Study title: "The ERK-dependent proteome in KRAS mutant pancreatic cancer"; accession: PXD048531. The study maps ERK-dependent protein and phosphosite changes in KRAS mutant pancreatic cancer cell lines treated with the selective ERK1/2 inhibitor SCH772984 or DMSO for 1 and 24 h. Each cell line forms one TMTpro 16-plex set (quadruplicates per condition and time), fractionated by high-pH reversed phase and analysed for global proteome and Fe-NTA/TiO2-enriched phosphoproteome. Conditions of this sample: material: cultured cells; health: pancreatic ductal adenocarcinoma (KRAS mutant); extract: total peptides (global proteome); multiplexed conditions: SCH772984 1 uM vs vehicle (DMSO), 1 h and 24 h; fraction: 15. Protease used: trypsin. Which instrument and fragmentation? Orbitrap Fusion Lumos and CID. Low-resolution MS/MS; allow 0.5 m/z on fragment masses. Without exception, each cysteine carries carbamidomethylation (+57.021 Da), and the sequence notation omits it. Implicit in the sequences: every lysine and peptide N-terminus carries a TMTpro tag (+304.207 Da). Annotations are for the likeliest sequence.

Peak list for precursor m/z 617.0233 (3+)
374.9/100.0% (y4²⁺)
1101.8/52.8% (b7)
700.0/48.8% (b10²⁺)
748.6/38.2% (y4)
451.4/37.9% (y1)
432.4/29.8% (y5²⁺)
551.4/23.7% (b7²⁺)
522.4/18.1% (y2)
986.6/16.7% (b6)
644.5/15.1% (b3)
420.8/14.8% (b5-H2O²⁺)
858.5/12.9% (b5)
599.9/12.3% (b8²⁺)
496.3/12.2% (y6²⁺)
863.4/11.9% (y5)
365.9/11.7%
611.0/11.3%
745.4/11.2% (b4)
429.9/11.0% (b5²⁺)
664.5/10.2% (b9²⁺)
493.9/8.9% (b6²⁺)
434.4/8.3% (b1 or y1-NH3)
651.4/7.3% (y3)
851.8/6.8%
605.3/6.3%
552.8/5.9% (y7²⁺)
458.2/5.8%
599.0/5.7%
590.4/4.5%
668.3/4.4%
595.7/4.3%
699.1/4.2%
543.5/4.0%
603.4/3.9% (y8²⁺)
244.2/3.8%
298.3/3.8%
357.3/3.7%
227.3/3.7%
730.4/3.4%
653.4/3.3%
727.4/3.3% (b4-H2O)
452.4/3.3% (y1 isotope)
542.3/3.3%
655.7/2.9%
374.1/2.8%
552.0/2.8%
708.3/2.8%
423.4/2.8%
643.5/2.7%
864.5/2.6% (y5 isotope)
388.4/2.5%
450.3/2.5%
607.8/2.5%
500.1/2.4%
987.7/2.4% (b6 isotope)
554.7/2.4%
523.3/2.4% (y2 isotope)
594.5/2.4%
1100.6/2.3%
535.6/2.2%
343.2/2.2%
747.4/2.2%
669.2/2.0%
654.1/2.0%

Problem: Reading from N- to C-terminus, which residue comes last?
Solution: Lysine (K).

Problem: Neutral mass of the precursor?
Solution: A neutral mass of 1848.048 Da follows from (m/z − 1.00728) × 3.

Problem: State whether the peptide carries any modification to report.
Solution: None to report.

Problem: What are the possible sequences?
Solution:
- EPITLQDPEAK | confident

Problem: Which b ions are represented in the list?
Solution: b3, b4, b5, b6, b7, b8, b9 and b10.